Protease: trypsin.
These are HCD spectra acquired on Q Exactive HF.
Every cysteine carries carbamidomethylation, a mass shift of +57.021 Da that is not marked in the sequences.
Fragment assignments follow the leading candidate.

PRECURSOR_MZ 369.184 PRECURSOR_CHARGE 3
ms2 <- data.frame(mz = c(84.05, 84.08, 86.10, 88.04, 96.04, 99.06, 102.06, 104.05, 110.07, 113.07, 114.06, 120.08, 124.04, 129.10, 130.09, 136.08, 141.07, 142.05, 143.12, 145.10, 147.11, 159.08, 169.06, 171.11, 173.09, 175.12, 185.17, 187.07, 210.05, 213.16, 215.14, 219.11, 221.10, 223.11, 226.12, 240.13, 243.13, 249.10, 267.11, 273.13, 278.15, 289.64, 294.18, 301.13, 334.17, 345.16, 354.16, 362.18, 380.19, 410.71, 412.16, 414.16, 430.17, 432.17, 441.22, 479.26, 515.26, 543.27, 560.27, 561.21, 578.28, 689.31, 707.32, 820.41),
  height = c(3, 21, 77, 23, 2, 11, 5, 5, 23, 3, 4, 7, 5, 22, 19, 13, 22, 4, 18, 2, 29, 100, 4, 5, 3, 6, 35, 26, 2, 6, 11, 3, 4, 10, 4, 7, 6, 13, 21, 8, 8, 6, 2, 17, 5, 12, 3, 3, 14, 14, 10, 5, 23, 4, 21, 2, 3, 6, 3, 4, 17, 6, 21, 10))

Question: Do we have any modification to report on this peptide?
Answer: No, none.

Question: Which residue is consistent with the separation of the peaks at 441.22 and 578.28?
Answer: Gap of 137.06 observed, consistent with residue mass 137.06 for histidine (H).

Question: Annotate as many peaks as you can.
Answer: 159.08 [a2] | 86.10 [immonium L/I] | 185.17 [internal VI-CO] | 147.11 [y1] | 187.07 [b2] | 110.07 [immonium H] | 430.17 [internal EHY] | 88.04 [a1] | 129.10 [y1-H2O] | 267.11 [internal EH] | 707.32 [y5] | 441.22 [y3] | 84.08 [immonium K-NH3] | 130.09 [y1-NH3] | 143.12 [internal AV-CO] | 301.13 [internal HY] | 578.28 [y4] | 410.71 [y6 2+] | 380.19 [internal IEH] | 136.08 [immonium Y] | 249.10 [internal EH-H2O] | 345.16 [y5-H2O 2+] | 215.14 [internal IE-CO] | 412.16 [internal EHY-H2O] | 820.41 [y6] | 278.15 [y2] | 273.13 [internal HY-CO] | 289.64 [y4 2+] | 213.16 [internal VI] | 689.31 [y5-H2O] | 243.13 [internal IE] | 102.06 [immonium E] | 171.11 [internal AV] | 104.05 [immonium M] | 561.21 [internal EHYM] | 432.17 [internal HYM] | 169.06 [b2-H2O] | 362.18 [internal IEH-H2O] | 354.16 [y5 2+] | 84.05 [immonium E-H2O] | 560.27 [y4-H2O] | 479.26 [internal VIEH]

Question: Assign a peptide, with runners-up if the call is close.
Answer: {"DAVIEHYMK": "99%"}

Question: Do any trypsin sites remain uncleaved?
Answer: No missed cleavages.

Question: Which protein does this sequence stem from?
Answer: NADH dehydrogenase [ubiquinone] 1 subunit C2 (nduc-2, Q9BL33, Caenorhabditis elegans), residues 96 to 104.

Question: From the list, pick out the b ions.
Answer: b2.

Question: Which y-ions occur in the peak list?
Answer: y1, y2, y3, y4, y5 and y6.